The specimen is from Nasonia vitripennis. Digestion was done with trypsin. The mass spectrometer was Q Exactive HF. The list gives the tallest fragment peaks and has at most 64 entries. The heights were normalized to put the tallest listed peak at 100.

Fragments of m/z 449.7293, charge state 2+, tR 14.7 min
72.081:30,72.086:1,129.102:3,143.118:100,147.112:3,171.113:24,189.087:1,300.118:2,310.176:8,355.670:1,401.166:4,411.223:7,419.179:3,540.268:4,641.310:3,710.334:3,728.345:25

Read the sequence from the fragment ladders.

Precursor m/z = 449.7293, charge = 2+, neutral mass = 897.444 Da.

Reading the y ions from the C-terminus, with water plus a proton (19.018) as the start:
y1 147.112: +128.094 = K
y2 310.176: +163.064 = Y
y3 411.223: +101.047 = T
y4 540.268: +129.045 = E
y5 641.310: +101.042 = T
y6 728.345: +87.035 = S
Spacing between the final y ion and MH+: 170.11 = a gap (could be A + V, or G + L/I, in either order)

Result: (170.11 Da)STETYK, incomplete where a mass is shown.

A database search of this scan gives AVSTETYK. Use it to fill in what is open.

170.11 = AV (calculated 170.106)
Calculated mass 897.444 Da; observed 897.444 Da.

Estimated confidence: almost certain, 99%
Ion assignments:
  147.112 y_1
  310.176 y_2
  411.223 y_3
  540.268 y_4
  641.310 y_5
  728.345 y_6
  171.113 b_2
  129.102 y_1-H2O
  710.334 y_6-H2O
  355.670 y_6-H2O²⁺
  143.118 a_2
  189.087 internal ST
  419.179 internal STET
  72.081 V immonium